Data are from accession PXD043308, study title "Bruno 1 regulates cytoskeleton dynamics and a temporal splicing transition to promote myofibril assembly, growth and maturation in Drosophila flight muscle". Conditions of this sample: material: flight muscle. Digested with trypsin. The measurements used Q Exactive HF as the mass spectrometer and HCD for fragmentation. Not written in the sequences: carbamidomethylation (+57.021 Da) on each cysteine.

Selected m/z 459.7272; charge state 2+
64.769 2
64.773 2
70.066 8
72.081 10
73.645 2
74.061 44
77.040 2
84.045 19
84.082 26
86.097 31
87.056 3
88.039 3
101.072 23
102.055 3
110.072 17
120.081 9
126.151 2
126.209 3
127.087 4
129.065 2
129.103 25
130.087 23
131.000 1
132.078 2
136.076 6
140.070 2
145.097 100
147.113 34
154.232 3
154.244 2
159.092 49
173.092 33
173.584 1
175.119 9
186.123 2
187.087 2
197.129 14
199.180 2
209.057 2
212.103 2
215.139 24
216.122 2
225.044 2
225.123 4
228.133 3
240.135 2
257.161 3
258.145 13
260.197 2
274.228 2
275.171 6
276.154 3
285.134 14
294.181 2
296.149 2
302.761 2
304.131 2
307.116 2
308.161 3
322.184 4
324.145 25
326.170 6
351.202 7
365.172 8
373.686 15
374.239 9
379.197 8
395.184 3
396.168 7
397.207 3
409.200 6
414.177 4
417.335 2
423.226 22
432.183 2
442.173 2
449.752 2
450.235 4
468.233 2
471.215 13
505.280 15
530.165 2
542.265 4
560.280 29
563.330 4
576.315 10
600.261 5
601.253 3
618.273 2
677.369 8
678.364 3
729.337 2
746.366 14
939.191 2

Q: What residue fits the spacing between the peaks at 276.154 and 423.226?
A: Taking the difference yields 147.072, in agreement with phenylalanine (F), residue mass 147.068.

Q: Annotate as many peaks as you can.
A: 147.113 = y1 +K, 276.154 = y2 +E, 423.226 = y3 +F, 560.280 = y4 +H, 746.366 = y5 +W, 373.686 = y5^2, 409.200 = y6^2 +A, 173.092 = b2 +TA, 129.103 = y1-18, 130.087 = y1-17, 258.145 = y2-18, 542.265 = y4-18, 729.337 = y5-17, 365.172 = y5-17^2, 74.061 = a1, 145.097 = a2, 285.134 = int. HF, 296.149 = int. WH-28, 324.145 = int. WH, 395.184 = int. AWH, 396.168 = int. HFE-18, 414.177 = int. HFE, 471.215 = int. WHF, 600.261 = int. WHFE, 84.045 = imm(E-18), 84.082 = imm(K-17), 102.055 = imm(E), 110.072 = imm(H), 120.081 = imm(F), 159.092 = imm(W)

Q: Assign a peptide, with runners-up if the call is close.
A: {"TAWHFEK": "99%"}
Likely co-fragmented peptide: ELTAMVQK/2 at m/z 460.25, with 275.171 = y2, 374.239 = y3, 505.280 = y4, 576.315 = y5, 677.369 = y6